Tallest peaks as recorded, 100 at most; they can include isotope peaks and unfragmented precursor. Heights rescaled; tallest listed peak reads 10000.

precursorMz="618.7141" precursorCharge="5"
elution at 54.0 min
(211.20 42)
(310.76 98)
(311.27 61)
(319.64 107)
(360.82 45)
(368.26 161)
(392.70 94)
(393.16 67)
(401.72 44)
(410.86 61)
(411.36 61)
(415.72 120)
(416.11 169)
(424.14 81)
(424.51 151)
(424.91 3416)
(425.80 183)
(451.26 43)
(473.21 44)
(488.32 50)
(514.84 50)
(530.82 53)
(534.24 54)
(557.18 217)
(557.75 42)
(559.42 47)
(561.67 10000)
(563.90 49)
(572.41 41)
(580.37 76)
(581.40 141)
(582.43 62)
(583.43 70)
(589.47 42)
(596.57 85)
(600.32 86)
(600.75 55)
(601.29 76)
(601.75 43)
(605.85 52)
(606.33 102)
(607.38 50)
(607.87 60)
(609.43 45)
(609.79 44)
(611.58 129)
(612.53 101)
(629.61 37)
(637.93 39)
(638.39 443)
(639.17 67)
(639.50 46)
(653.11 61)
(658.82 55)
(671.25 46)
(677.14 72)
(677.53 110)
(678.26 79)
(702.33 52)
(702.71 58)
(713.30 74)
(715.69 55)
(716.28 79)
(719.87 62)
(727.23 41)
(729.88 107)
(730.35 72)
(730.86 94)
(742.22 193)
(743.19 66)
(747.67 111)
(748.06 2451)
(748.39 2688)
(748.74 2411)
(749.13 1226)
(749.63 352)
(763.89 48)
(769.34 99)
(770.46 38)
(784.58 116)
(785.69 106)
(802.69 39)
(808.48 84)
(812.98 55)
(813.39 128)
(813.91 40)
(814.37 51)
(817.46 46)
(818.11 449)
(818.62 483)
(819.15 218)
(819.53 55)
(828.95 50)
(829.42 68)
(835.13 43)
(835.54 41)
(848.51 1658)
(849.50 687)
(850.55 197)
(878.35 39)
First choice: GRPPTEPLPDGWIM[Oxidation]TFHNSGVPVYLHR
ID confidence: less likely, 25%
Lower-ranked matches: none found
Precursor neutral mass: 3088.534 Da
Peak labels: {"424.91": "b8²⁺", "638.39": "b6", "748.39": "y19³⁺", "818.11": "y21³⁺", "848.51": "b8", "849.50": "b8+i"}

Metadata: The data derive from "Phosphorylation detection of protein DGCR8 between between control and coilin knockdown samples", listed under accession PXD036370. The sample comes from Homo sapiens. Sample details: material: DGCR8 protein gel band; genotype: control; extract: in-gel tryptic digest. The protease used was trypsin. Setup: Orbitrap Fusion, CID. The fragment scans are low resolution (about ±0.5 m/z).